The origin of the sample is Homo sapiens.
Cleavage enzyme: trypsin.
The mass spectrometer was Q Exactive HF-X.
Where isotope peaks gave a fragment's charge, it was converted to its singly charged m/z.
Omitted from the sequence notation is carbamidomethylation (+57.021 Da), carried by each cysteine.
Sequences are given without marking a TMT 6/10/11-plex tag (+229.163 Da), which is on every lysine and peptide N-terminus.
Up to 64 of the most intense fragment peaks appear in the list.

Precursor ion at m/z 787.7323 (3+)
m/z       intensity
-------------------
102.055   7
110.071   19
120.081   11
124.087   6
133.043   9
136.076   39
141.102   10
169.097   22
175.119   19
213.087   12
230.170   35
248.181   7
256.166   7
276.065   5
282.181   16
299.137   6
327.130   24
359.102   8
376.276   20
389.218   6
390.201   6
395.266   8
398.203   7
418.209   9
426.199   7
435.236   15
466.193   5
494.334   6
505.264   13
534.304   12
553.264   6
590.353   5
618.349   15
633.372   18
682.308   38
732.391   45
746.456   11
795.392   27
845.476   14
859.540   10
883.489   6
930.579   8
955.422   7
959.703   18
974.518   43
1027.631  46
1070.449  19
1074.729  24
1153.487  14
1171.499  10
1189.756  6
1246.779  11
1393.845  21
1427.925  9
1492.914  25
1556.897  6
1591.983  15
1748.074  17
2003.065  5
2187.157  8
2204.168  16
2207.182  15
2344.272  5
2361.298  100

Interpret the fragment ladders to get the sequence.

At charge 3+, a precursor m/z of 787.7323 gives a neutral mass of 2360.175 Da.

y ions read from the C-terminal end; the starting point is water plus a proton (19.018):
y1 175.119: +156.101 = R
y3 435.236: +260.117 = a gap (could be L/I + M(+15.99), or P + Y, in either order)
y4 534.304: +99.068 = V
y5 633.372: +99.068 = V
y6 746.456: +113.084 = L/I
y7 859.540: +113.084 = L/I
y8 930.579: +71.039 = A
y9 1027.631: +97.052 = P
From the end of the y ladder to the whole peptide (MH+): 1333.55 = residues left unassigned

The b ions, taken from the N-terminus, build up from a proton (1.007):
b1 390.201: +389.194 = C(+57.02) with the terminal +229.16
b2 553.264: +163.063 = Y
b3 682.308: +129.044 = E
b4 795.392: +113.084 = L/I
b5 955.422: +160.030 = C(+57.02)
b6 1070.449: +115.027 = D
b7 1171.499: +101.050 = T

Given the precursor mass, the b ion at 1171.499 and the y ion at 1027.631 break bonds that are 163.06 apart: Y

Putting the steps together: CYELCDTYPALLVV<gap 260.117>R. This is not a full sequence. L stands for leucine or isoleucine, which have the same mass.

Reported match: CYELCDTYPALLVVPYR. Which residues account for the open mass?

The gap of 260.117 is PY, calculated 260.116.
Peptide mass: 2360.175 Da (calculated).

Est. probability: 99%
Interpreted peaks: 175.119 [y1 +R] | 435.236 [y3 +PY] | 534.304 [y4 +V] | 633.372 [y5 +V] | 746.456 [y6 +L] | 859.540 [y7 +L] | 930.579 [y8 +A] | 1027.631 [y9 +P] | 390.201 [b1 +C] | 553.264 [b2 +Y] | 682.308 [b3 +E] | 795.392 [b4 +L] | 955.422 [b5 +C] | 1070.449 [b6 +D] | 1171.499 [b7 +T] | 418.209 [y3-NH3] | 1153.487 [b7-H2O] | 282.181 [int PAL] | 395.266 [int PALL] | 494.334 [int PALLV] | 102.055 [E immonium] | 133.043 [C(cam) immonium] | 136.076 [Y immonium] | 230.170 [intact tag]